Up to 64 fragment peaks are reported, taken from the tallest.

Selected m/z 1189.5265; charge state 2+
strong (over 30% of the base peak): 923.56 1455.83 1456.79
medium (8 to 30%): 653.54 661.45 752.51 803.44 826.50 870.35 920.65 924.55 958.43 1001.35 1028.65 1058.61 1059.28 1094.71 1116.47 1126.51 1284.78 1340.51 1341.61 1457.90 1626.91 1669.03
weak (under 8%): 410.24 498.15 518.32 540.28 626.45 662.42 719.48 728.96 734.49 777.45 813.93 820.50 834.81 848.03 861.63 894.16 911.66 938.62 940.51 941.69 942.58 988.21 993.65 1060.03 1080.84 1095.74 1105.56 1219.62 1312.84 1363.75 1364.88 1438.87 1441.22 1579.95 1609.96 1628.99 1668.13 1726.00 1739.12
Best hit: TVEGEHVGERVFDPDAVYDDE
Posterior probability: 99%
Mods: none; Error: +1.6 ppm; Explained intensity: 58%; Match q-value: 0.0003; Species: Haloferax volcanii; Precursor neutral mass: 2377.038 Da
Labelled peaks: 653.54: b6 | 734.49: b7-18 | 752.51: b7 | 813.93: y14^2+ | 826.50: y7 | 870.35: b16^2+ | 920.65: b9-18 | 923.56: y8 | 924.55: y8 isotope | 938.62: b9 | 1001.35: b18^2+ | 1058.61: b19^2+ | 1094.71: b10 | 1095.74: b10 isotope | 1284.78: y11 | 1312.84: a12 | 1438.87: b13-17 | 1455.83: b13 | 1456.79: b13 isotope | 1626.91: y14 | 1726.00: y15 | 1739.12: b16

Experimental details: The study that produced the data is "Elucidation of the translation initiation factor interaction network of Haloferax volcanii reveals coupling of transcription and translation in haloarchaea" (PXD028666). In terms of species, the sample is from Haloferax volcanii. The study maps the protein-protein interaction network of archaeal translation initiation factors and RNA polymerase subunits in Haloferax volcanii. N-terminally His6-tagged baits were overproduced in deletion or wild-type strains, affinity isolated under high salt, and co-isolated proteins identified by LC-MS/MS, with DHFR-overproducing and empty-vector strains as negative controls, in three biological replicates. The digestion used trypsin. Note that the data were acquired on LTQ Orbitrap Velos with CID fragmentation. Fragment m/z values are accurate only to about 0.5.